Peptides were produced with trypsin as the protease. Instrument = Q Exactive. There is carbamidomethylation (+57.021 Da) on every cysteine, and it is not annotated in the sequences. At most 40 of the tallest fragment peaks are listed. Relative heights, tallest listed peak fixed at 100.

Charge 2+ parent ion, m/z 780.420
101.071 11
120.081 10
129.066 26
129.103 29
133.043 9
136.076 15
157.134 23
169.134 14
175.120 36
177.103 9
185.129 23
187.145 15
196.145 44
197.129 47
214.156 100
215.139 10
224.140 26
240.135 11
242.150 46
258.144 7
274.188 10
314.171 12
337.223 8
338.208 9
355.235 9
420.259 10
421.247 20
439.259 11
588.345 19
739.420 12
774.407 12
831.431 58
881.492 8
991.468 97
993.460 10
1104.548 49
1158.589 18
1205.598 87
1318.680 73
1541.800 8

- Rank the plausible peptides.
  QIITLCGGESNLVR
Reliability: 99%

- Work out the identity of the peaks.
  {"y1": 175.120, "y2": 274.188, "y5": 588.345, "y7": 774.407, "y8": 831.431, "y9": 991.468, "y10": 1104.548, "y11": 1205.598, "y12": 1318.680, "b2": 242.150, "b3": 355.235, "b2-H2O": 224.140, "b3-H2O": 337.223, "b3-NH3": 338.208, "b4-NH3": 439.259, "a1": 101.071, "a2": 214.156, "int IT-CO": 187.145, "int IT-H2O": 197.129, "int IT": 215.139, "imm. C(cam)": 133.043}

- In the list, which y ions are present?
  y1, y2, y5, y7, y8, y9, y10, y11 and y12.